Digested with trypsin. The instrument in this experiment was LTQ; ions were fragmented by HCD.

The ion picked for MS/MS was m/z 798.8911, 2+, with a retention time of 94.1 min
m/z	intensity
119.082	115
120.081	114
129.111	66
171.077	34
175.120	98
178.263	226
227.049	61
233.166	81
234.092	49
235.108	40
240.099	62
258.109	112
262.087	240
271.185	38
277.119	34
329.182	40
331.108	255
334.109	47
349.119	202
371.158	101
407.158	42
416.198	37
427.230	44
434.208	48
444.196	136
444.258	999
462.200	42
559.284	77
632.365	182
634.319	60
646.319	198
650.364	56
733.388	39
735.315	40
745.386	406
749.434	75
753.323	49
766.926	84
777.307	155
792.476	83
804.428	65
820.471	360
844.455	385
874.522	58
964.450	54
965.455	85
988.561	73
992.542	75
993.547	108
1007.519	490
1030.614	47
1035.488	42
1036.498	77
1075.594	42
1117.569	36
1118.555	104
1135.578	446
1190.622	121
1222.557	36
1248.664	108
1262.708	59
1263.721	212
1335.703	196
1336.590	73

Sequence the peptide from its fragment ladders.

Precursor m/z 798.8911 at 2+ works out to 1595.768 Da neutral mass.

y series (read from the C-terminus; start 19.018, water plus a proton):
y1 175.120: +156.102 = R
y? 444.258: +269.138 = a gap of unknown composition
y? 559.284: +115.026 = D
y? 646.319: +87.035 = S
y? 745.386: +99.067 = V
y? 844.455: +99.069 = V
y? 1007.519: +163.064 = Y
y? 1135.578: +128.059 = Q
y? 1248.664: +113.086 = L/I
y? 1335.703: +87.039 = S
From: last y ion; to: whole peptide (MH+); difference: 261.07 = a gap that could be C(+57.02) + T, or M(+15.99) + N

With a proton (1.007) as the starting point, the b ladder from the N-terminus reads:
b2 262.087: +261.080 = a gap that could be C(+57.02) + T, or M(+15.99) + N
b3 349.119: +87.032 = S
b4 462.200: +113.081 = L/I
b6 753.323: +291.123 = a gap that could be Q + Y

Result: <gap 261.080>SLQYVVSD<gap 269.138>R, incomplete where a mass is shown. Leu and Ile weigh the same, so both are written L.

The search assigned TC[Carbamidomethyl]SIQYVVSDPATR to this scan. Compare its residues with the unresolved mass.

TC[Carbamidomethyl] accounts for the 261.080 gap (calc. 261.078).
PAT accounts for the 269.138 gap (calc. 269.138).
The peptide's calculated mass is 1595.761 Da.

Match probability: 99%
Fragment ions: 175.12 = y1, 234.09 = a2, 262.09 = b2, 329.18 = internal SIQ, 331.11 = b3-H2O, 349.12 = b3, 371.16 = internal SDPA, 427.23 = y4-NH3, 434.21 = a4, 444.20 = b4-H2O, 444.26 = y4, 462.20 = b4, 559.28 = y5, 646.32 = y6, 735.32 = b6-H2O, 745.39 = y7, 753.32 = b6, 844.46 = y8, 1007.52 = y9, 1117.57 = y10-H2O, 1118.56 = y10-NH3, 1135.58 = y10, 1248.66 = y11, 1335.70 = y12
Likely interfering peptide: LFGGGEAC[Carbamidomethyl]AVSDTGVR, 2+, precursor 798.38. Ions: 634.32 = y6, 733.39 = y7, 804.43 = y8, 964.45 = y9, 1035.49 = y10